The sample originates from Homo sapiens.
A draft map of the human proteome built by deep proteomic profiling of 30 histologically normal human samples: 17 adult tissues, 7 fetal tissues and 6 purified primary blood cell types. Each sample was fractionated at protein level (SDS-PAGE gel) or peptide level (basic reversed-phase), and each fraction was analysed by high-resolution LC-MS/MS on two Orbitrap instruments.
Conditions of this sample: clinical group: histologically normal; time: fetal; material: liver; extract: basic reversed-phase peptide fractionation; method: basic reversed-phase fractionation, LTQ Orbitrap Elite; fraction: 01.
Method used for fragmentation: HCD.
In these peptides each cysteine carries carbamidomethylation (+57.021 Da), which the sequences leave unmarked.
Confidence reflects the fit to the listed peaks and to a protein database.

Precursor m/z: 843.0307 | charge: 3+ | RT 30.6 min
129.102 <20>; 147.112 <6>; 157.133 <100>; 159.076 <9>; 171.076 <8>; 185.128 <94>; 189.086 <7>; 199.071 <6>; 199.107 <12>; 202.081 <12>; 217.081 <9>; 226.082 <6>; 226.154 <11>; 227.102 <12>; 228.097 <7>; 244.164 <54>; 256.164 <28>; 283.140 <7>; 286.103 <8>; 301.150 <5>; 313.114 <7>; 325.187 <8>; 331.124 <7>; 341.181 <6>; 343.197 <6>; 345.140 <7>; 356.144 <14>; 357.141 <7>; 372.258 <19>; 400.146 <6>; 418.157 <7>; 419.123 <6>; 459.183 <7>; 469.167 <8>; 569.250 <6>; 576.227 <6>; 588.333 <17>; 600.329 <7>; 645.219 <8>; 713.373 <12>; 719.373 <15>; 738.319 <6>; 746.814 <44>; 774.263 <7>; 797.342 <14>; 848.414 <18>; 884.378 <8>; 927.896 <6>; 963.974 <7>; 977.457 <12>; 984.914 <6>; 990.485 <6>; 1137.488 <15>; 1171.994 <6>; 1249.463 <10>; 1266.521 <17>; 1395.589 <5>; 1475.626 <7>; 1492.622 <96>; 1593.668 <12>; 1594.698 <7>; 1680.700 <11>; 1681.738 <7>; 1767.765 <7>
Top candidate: ALASSENSSSTPEECEEMSEKPK (confidence 99%)
Elemental formula: C100H163N27O45S2 | Mass error: -1.4 ppm | Share of listed intensity explained: 83% | Protein match: Nucleolar protein 56 (NOP56, O00567) | Organism: Homo sapiens | Measured neutral mass: 2526.070 Da
Interpreted peaks: 147.112 y1 +K, 244.164 y2 +P, 372.258 y3 +K, 588.333 y5 +SE, 719.373 y6 +M, 848.414 y7 +E, 977.457 y8 +E, 1137.488 y9 +C, 569.250 y9^2, 1266.521 y10 +E, 1492.622 y12 +PE, 746.814 y12^2, 1593.668 y13 +T, 797.342 y13^2, 1680.700 y14 +S, 884.378 y15^2 +S, 927.896 y16^2 +S, 984.914 y17^2 +N, 1171.994 y21^2, 185.128 b2 +AL, 256.164 b3 +A, 343.197 b4 +S, 129.102 y1-H2O, 226.154 y2-H2O, 325.187 b4-H2O, 157.133 a2, 159.076 internal-AS, 171.076 internal-ST-H2O, 189.086 internal-ST, 199.071 internal-SE-H2O, 199.107 internal-TP, 202.081 internal-NS, 217.081 internal-SE, 227.102 internal-PE, 313.114 internal-SEN-H2O, 331.124 internal-SEN, 356.144 internal-PEE, 418.157 internal-SSEN, 419.123 internal-EEC, 645.219 internal-PEECE, 774.263 internal-PEECEE